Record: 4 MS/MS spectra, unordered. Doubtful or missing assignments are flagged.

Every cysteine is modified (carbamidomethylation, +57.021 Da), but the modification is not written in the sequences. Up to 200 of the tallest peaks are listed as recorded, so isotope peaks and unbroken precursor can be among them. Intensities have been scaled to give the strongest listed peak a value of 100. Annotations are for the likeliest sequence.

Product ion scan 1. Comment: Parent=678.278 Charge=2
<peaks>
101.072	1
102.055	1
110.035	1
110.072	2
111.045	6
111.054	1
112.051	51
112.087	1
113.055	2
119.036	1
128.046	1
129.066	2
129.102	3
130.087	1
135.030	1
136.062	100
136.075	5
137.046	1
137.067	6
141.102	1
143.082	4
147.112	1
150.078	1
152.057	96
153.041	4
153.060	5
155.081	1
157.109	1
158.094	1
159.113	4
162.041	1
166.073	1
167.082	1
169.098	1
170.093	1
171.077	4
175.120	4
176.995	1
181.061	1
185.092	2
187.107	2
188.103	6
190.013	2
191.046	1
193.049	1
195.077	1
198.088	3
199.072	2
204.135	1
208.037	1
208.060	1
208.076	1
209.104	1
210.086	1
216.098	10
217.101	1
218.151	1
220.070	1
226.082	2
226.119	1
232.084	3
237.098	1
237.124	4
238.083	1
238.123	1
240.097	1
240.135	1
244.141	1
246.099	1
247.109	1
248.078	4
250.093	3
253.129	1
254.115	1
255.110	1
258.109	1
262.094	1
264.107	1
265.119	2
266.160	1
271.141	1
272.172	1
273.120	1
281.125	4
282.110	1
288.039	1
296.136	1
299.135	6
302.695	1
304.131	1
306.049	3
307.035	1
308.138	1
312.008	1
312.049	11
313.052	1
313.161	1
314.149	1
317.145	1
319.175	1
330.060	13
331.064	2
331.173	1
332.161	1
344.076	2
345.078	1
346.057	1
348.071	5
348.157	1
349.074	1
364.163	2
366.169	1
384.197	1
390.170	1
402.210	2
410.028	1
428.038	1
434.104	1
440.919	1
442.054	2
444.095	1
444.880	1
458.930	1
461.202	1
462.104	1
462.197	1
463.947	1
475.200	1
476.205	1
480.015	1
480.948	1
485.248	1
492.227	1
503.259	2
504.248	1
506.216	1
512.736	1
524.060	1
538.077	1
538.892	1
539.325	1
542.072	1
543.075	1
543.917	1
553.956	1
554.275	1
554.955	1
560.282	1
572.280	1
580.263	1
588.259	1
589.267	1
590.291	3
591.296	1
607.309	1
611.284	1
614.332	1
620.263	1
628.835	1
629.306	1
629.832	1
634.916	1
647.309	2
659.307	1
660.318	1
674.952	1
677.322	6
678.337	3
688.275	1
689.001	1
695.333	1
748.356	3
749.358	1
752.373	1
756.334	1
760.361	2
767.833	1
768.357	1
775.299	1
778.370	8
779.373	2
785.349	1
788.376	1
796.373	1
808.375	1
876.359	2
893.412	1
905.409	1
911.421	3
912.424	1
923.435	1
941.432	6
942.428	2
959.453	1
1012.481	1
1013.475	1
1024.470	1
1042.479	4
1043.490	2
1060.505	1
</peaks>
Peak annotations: -
Proposed peptide: no peptide assigned

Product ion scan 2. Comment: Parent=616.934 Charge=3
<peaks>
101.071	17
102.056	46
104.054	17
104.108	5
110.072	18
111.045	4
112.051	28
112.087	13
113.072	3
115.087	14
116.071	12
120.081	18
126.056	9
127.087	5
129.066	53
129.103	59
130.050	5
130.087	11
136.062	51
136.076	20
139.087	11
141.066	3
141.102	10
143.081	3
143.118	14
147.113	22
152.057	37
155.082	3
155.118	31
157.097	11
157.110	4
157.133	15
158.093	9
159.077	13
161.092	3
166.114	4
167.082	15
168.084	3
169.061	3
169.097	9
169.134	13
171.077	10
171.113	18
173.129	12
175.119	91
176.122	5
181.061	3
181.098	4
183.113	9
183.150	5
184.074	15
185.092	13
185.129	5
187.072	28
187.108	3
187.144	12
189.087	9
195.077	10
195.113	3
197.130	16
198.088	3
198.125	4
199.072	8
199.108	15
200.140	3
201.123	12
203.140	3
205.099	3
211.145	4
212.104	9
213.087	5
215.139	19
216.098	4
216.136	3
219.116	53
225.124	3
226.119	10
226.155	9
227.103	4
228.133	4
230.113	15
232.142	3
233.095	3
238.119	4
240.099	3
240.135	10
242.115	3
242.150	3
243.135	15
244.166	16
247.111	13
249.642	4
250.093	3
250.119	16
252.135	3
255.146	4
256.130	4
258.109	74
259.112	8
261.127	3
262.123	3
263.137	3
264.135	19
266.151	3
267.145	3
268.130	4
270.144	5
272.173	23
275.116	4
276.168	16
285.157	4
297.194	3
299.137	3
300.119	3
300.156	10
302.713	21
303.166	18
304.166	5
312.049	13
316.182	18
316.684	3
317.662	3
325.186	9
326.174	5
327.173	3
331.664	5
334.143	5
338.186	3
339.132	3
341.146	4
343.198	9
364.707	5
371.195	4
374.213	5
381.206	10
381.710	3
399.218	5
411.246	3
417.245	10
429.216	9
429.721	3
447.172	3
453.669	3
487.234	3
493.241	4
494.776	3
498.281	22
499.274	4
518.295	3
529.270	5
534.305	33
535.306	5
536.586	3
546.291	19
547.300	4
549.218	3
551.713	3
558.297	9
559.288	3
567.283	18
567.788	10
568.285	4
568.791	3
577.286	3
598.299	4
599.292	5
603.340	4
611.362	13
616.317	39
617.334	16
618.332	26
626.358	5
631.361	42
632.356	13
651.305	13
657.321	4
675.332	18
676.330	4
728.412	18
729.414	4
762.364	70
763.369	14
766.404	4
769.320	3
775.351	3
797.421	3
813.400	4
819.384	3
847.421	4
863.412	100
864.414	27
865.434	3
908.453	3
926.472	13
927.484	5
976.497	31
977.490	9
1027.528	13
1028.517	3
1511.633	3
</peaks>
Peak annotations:
| m/z | ion |
|---|---|
| 102.056 | Imm-E |
| 104.054 | Imm-M |
| 112.087 | Imm-R-NH3 |
| 136.076 | Imm-Y |
| 157.110 | y1-H2O |
| 158.093 | y1-NH3 |
| 175.119 | y1 |
| 176.122 | y1 isotope |
| 183.113 | b2-CH4SO |
| 219.116 | a2 |
| 247.111 | b2 |
| 270.144 | b3-CH4SO |
| 316.182 | y5(2+) |
| 316.684 | y5(2+) isotope |
| 334.143 | b3 |
| 338.186 | y2 |
| 364.707 | y6(2+) |
| 371.195 | b4-CH4SO |
| 399.218 | y7-H3PO4(2+) |
| 529.270 | b6-CH4SO |
| 534.305 | y4 |
| 535.306 | y4 isotope |
| 631.361 | y5 |
| 632.356 | y5 isotope |
| 728.412 | y6 |
| 729.414 | y6 isotope |
| 926.472 | y8-H3PO4 |
| 927.484 | y8-H3PO4 isotope |
| 1027.528 | y9-H3PO4 |
| 1028.517 | y9-H3PO4 isotope |
Proposed peptide: M[Oxidation]VSTGTMTES[Phospho]PPPVYR
How sure: 95%
Alternatives: none in contention

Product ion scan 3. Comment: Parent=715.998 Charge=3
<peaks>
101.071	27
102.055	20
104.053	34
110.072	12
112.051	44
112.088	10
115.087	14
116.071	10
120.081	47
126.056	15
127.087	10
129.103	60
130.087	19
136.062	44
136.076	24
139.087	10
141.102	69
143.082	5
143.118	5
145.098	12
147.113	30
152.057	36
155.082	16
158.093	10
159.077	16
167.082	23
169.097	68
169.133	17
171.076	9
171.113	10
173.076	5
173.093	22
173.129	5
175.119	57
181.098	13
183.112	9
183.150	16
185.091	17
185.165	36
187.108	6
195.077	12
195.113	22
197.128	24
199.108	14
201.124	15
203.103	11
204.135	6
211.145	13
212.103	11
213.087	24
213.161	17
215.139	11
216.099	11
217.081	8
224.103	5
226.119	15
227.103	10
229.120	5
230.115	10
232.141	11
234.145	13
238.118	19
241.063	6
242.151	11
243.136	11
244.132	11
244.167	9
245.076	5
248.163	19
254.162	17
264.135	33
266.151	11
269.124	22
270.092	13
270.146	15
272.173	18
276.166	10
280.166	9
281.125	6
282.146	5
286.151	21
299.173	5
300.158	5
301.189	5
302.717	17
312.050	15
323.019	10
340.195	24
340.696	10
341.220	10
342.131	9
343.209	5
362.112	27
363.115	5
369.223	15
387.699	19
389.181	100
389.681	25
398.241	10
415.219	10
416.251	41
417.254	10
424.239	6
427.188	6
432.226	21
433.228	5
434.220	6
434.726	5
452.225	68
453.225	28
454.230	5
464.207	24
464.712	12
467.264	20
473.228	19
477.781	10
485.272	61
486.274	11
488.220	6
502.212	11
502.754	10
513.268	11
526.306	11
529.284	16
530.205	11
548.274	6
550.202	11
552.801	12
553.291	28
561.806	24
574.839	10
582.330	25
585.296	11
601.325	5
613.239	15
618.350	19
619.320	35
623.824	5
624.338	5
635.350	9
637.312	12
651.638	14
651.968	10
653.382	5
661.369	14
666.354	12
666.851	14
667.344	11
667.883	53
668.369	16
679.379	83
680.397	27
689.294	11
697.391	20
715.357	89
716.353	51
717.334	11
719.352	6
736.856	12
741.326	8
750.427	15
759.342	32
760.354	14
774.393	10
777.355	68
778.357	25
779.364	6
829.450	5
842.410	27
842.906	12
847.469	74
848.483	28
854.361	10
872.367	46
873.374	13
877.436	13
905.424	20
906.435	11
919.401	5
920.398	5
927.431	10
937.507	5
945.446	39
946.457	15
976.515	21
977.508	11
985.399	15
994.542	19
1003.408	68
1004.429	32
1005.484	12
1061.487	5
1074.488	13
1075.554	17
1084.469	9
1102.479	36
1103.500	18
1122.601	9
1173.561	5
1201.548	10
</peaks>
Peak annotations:
| m/z | ion |
|---|---|
| 102.055 | a1 |
| 104.053 | Imm-M |
| 112.088 | Imm-R-NH3 |
| 116.071 | y2-NH3(2+) |
| 129.103 | y1-H2O |
| 130.087 | y1-NH3 |
| 147.113 | y1 |
| 226.119 | PAG internal |
| 248.163 | y2 |
| 266.151 | PPA internal |
| 269.124 | b2-NH3 |
| 270.146 | PAT internal |
| 286.151 | b2 |
| 301.189 | y3-H2O |
| 340.195 | y7-H3PO4(2+) |
| 340.696 | y7-H3PO4(2+) isotope |
| 362.112 | PS[Phospho]P internal |
| 363.115 | PS[Phospho]P internal isotope |
| 387.699 | b8-H3PO4(2+) |
| 389.181 | y7(2+) |
| 389.681 | y7(2+) isotope |
| 398.241 | y4-H2O |
| 416.251 | y4 |
| 417.254 | y4 isotope |
| 424.239 | y9-H3PO4(2+) |
| 452.225 | b4-H3PO4 |
| 453.225 | b4-H3PO4 isotope |
| 454.230 | b4-H3PO4 2nd isotope |
| 473.228 | y9(2+) |
| 485.272 | y5-H3PO4 |
| 486.274 | y5-H3PO4 isotope |
| 502.212 | b9(2+) |
| 502.754 | b10-H3PO4(2+) |
| 530.205 | PS[Phospho]PPA internal |
| 550.202 | b4 |
| 582.330 | y6-H3PO4 |
| 679.379 | y7-H3PO4 |
| 759.342 | y7-H2O |
| 760.354 | y7-H2O isotope |
| 774.393 | b8-H3PO4 |
| 777.355 | y7 |
| 778.357 | y7 isotope |
| 779.364 | y7 2nd isotope |
| 847.469 | y9-H3PO4 |
| 848.483 | y9-H3PO4 isotope |
| 854.361 | b8-H2O |
| 872.367 | b8 |
| 873.374 | b8 isotope |
| 905.424 | b9-H3PO4 |
| 906.435 | b9-H3PO4 isotope |
| 927.431 | y9-H2O |
| 945.446 | y9 |
| 946.457 | y9 isotope |
| 985.399 | b9-H2O |
| 1003.408 | b9 |
| 1074.488 | a10 |
| 1084.469 | b10-H2O |
| 1102.479 | b10 |
| 1103.500 | b10 isotope |
| 1173.561 | a11 |
| 1201.548 | b11 |
Proposed peptide: ERPS[Phospho]PPAGMVVPAPPS[Phospho]PATK
How sure: 99%
Alternatives: none in contention

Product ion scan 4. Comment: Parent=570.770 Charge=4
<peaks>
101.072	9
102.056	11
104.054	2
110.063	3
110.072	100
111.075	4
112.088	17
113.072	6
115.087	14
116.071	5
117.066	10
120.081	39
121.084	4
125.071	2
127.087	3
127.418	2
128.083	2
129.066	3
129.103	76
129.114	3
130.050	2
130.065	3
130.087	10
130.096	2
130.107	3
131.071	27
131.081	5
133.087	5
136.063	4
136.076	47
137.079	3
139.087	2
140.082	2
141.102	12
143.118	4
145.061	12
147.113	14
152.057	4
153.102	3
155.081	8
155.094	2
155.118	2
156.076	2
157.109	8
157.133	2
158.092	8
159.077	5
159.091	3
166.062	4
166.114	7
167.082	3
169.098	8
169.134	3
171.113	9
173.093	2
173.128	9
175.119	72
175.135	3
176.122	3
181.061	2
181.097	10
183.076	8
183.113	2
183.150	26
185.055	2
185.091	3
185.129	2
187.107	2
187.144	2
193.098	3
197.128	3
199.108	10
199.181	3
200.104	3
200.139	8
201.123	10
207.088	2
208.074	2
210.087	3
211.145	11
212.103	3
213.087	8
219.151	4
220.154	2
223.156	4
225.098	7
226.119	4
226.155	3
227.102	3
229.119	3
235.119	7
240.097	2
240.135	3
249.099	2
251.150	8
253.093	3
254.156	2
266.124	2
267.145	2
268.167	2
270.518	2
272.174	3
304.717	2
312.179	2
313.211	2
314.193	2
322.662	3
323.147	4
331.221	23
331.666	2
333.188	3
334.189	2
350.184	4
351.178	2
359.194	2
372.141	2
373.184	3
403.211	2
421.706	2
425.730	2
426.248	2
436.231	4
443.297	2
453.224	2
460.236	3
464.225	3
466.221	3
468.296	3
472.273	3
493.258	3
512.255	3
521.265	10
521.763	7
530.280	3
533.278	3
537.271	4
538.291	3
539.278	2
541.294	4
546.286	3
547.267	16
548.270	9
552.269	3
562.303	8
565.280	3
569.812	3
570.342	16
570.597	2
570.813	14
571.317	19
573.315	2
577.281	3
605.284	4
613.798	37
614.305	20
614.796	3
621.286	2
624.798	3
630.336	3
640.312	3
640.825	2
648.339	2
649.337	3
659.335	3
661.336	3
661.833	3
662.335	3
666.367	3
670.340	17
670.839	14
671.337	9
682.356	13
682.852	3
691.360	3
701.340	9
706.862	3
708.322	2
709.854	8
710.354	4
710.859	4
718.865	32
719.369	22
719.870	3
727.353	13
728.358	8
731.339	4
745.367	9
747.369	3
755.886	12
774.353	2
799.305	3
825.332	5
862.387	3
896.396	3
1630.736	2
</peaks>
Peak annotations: -
Proposed peptide: not identified

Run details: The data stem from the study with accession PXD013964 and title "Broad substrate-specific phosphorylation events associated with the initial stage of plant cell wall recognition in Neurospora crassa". The sample derives from Neurospora crassa. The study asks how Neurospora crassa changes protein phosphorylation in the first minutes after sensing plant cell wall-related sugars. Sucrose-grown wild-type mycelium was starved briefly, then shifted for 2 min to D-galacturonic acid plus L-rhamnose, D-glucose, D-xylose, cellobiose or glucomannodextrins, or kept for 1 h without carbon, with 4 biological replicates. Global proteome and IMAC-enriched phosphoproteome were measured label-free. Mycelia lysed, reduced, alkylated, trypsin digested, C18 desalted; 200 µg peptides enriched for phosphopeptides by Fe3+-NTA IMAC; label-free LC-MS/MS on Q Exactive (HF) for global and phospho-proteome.